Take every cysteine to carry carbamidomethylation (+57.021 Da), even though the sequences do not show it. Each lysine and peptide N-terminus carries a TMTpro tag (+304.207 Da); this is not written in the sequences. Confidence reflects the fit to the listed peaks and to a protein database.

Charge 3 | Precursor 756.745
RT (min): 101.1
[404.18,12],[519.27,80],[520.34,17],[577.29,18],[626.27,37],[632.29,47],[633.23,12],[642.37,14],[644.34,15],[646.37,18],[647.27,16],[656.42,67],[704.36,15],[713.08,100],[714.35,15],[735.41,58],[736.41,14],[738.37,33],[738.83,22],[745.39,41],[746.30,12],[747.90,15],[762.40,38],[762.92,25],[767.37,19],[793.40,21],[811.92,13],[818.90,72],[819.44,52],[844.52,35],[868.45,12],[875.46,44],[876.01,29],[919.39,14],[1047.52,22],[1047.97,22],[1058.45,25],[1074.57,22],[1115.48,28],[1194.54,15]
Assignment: WDEPPEGPVLVLLDQTR (99%)
Modifications: only the fixed ones | Formula: C97[13C]7H163N23[15N]2O31 | Calculated monoisotopic mass: 2267.2122 Da | Intensity explained: 65% | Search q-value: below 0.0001 | From protein: Methylthioribose-1-phosphate isomerase (mtnA, A0A291Q9K0) | Measured neutral mass: 2267.213 Da | Order taken from the database: W1-E3, P4-E6, P8-V9, Q15-T16
Interpreted peaks:
404.18 → y3
519.27 → y4
520.34 → y4 M+1
577.29 → y10^2+
632.29 → y5
633.23 → y5 M+1
656.42 → b9^2+
713.08 → b10^2+
735.41 → b3
736.41 → b3 M+1
745.39 → y6
746.30 → y6 M+1
762.40 → b11^2+
767.37 → y14^2+
818.90 → b12^2+
844.52 → y7
875.46 → b13^2+
1047.97 → b16^2+
1058.45 → b6
1115.48 → b7
1194.54 → b8-H2O

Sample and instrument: Taxon: Streptomyces formicae. The sample: material: whole-cell biomass; medium: SFM agar; time: 5 days growth. Proteins were digested with trypsin. MS instrument: Orbitrap Eclipse | fragmentation: CID. Fragments were measured at unit resolution, so match them within 0.5 m/z.